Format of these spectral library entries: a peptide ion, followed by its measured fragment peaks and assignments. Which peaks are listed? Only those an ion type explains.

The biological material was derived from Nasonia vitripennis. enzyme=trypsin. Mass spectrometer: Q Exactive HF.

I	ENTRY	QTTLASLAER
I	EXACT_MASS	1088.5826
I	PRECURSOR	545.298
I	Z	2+
Mass	abundance %	annotation
84.045	13.3	immonium E-H2O
86.097	100.0	immonium L/I
101.071	19.3	a(1)
102.055	12.8	immonium E
173.129	8.9	internal-SL-CO
175.119	28.2	y(1)
187.144	10.4	internal-TL-CO
201.123	10.7	internal-SL
202.118	11.4	a(2)
212.102	20.9	b(2)-H2O
213.086	7.7	b(2)-NH3
215.138	8.5	internal-TL
230.113	17.2	b(2)
313.150	9.2	b(3)-H2O
375.199	13.5	y(3)
427.219	11.7	b(4)-NH3
488.284	16.4	y(4)
536.292	77.2	precursor-H2O 2+
575.314	55.4	y(5)
646.351	78.5	y(6)
759.435	22.8	y(7)
860.482	42.2	y(8)
$$$$
Probability: 99%

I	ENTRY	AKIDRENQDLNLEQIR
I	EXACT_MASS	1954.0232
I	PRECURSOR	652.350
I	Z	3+
Mass	abundance %	annotation
175.119	43.3	y(1)
200.139	26.7	b(2)
416.259	18.3	y(3)
535.763	42.3	b(9) 2+
545.304	33.5	y(4)
658.391	33.2	y(5)
772.432	59.0	y(6)
821.908	19.0	y(13) 2+
822.410	21.0	y(13) 2+ M+1
878.453	100.0	y(14) 2+
885.516	21.4	y(7)
1000.539	19.8	y(8)
$$$$
Probability: 99%

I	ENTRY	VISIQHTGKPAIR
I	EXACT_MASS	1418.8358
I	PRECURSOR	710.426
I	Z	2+
Mass	abundance %	annotation
110.071	11.3	immonium H
173.129	14.3	internal-IS-CO
175.119	33.0	y(1)
185.165	52.0	a(2)
201.123	12.2	internal-IS
213.159	36.2	b(2)
282.180	38.5	b(3)-H2O
300.191	50.8	b(3)
329.182	9.6	internal-SIQ
385.282	4.8	a(4)
395.266	20.3	b(4)-H2O
413.278	4.5	b(4)
431.257	5.2	y(8)-H2O 2+
440.261	21.8	y(8) 2+
456.292	54.6	y(4)
495.285	15.0	y(9)-H2O 2+
495.780	15.6	y(9)-NH3 2+
504.293	11.9	y(9) 2+
541.338	5.4	b(5)
560.835	19.3	y(10) 2+
584.386	4.8	y(5)
595.340	13.8	y(11)-H2O 2+
604.347	76.8	y(11) 2+
641.408	54.8	y(6)
650.399	5.2	a(6)
660.887	18.3	y(12) 2+
678.386	16.7	b(6)
701.418	35.5	precursor-H2O 2+
742.456	70.7	y(7)
779.447	12.4	b(7)
879.515	100.0	y(8)
964.564	14.5	b(9)
989.562	9.3	y(9)-H2O
1007.571	64.2	y(9)
1120.656	4.9	y(10)
1207.687	35.8	y(11)
$$$$
Probability: 99%

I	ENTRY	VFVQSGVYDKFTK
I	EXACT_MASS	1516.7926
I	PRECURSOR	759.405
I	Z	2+
Mass	abundance %	annotation
120.081	40.4	immonium F
129.102	64.7	y(1)-H2O
130.086	7.4	y(1)-NH3
136.075	20.0	immonium Y
147.113	32.4	y(1)
219.149	71.6	a(2)
228.134	19.7	internal-VQ
244.128	6.8	internal-DK
247.143	100.0	b(2)
346.212	13.2	b(3)
523.324	6.3	y(4)
578.287	16.2	y(10)-NH3 2+
636.331	17.6	y(11) 2+
801.419	22.6	y(6)
957.501	28.3	y(8)
1026.509	7.9	y(9)-H2O
1044.531	66.5	y(9)
1155.565	20.7	y(10)-NH3
1172.579	21.2	y(10)
1271.653	18.9	y(11)
$$$$
Probability: 99%

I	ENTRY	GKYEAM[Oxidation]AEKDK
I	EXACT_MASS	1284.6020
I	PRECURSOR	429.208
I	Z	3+
Mass	abundance %	annotation
129.102	100.0	y(1)-H2O
130.087	8.3	y(1)-NH3
136.076	20.3	immonium Y
147.113	11.1	y(1)
169.097	7.4	b(2)-NH3
186.124	18.0	b(2)
262.141	5.6	y(2)
349.186	4.4	b(3)
364.150	2.4	internal-YEA
390.234	4.5	y(3)
404.697	2.4	y(7) 2+
407.875	6.0	precursor-CH4SO 3+
460.213	4.9	b(4)-H2O
518.751	10.8	y(9)-CH4SO 2+
549.266	5.4	b(5)
550.747	10.8	y(9) 2+
590.313	14.3	y(5)
737.350	3.6	y(6)
744.386	5.8	y(7)-CH4SO
808.393	11.0	y(7)
$$$$
Probability: 99%

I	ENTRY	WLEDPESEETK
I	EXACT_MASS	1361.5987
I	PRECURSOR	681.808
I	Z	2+
Mass	abundance %	annotation
129.102	39.4	y(1)-H2O
130.086	9.5	y(1)-NH3
147.113	17.5	y(1)
159.091	48.5	immonium W
215.138	8.1	internal-LE-CO
227.103	8.0	internal-PE
243.134	9.9	internal-LE
248.160	12.9	y(2)
272.175	97.0	a(2)
300.171	28.6	b(2)
593.280	13.8	y(5)
819.371	100.0	y(7)
934.398	23.1	y(8)
1045.430	13.4	y(9)-H2O
1063.443	60.1	y(9)
1176.524	18.9	y(10)
$$$$
Probability: 99%